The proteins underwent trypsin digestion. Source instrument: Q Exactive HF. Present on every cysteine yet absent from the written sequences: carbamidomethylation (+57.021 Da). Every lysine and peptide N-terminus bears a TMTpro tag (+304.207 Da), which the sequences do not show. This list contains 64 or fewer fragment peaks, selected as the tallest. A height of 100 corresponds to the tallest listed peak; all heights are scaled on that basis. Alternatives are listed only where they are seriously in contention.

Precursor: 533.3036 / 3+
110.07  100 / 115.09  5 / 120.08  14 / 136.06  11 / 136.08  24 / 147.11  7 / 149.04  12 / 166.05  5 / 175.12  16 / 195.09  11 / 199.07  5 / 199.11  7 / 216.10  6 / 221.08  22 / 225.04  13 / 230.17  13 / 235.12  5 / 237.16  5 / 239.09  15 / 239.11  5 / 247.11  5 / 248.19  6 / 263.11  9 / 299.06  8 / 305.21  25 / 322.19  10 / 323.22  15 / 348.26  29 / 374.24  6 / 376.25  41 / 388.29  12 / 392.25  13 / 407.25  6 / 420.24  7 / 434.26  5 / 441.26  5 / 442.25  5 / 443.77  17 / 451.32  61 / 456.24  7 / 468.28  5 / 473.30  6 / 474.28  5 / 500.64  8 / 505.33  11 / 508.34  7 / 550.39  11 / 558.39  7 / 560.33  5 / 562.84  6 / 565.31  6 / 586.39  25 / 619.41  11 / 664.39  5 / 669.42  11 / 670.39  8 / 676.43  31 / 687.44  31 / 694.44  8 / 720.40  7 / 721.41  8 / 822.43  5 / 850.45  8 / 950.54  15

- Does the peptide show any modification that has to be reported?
  Yes, this peptide has phosphorylation on S7.

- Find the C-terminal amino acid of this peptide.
  It is lysine (K).

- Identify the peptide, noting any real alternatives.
  APITHGS[+79.9663]VK
Confidence in the match: 99%
Alternatives: n/a

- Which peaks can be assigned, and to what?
  imm. H 110.07, int HG 195.09, int TH 239.11, intact tag 305.21, a1 348.26, b1 376.25, y5-H3PO4++ 407.25, b6++ 441.26, y1 451.32, b2 473.30, p-H3PO4+++ 500.64, y2 550.39, a3 558.39, y8-H3PO4++ 562.84, b3 586.39, y3-H3PO4 619.41, b4-H2O 669.42, y4-H3PO4 676.43, b4 687.44, b7-H3PO4 950.54

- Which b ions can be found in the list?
  b1, b2, b3, b4 and b6.

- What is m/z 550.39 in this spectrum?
  The peak at m/z 550.39 is assigned to y2, which represents the last 2 residues (VK), charge 1+.

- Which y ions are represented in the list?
  y1 and y2.

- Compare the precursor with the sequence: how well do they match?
  Theory gives m/z 533.3035; the error is then +0.2 ppm.